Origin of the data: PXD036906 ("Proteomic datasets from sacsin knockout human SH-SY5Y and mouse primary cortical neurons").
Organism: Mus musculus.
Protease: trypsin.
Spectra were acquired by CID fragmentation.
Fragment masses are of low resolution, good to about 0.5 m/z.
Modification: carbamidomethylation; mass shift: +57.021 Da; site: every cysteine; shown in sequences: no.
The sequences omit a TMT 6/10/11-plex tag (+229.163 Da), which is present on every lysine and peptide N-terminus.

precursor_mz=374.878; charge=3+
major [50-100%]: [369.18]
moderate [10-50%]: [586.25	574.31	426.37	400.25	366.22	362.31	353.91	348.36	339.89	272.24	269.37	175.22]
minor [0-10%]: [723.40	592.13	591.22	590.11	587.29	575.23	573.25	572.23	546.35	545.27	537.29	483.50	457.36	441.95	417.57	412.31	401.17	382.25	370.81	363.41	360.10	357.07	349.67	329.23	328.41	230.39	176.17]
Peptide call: VQEHQPR [probable, 95%]
Mods: only the fixed ones; Formula: C45[13C]4H80N15[15N]O14; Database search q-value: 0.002; Protein match: Serine incorporator 3 (Serinc3, Q9QZI9); Protein positions: 260-266; Organism: Mus musculus; Observed mass: 1121.612 Da
What each peak is: y1 = 175.22, y4^2+ = 269.37, y2 = 272.24, b1 = 329.23, b4^2+ = 362.31, parent-H2O^3+ = 369.18, y3-H2O = 382.25, y3 = 400.25, y3 isotope = 401.17, b5^2+ = 426.37, b2 = 457.36, y4 = 537.29, b3 = 586.25, b3 isotope = 587.29, b4 = 723.40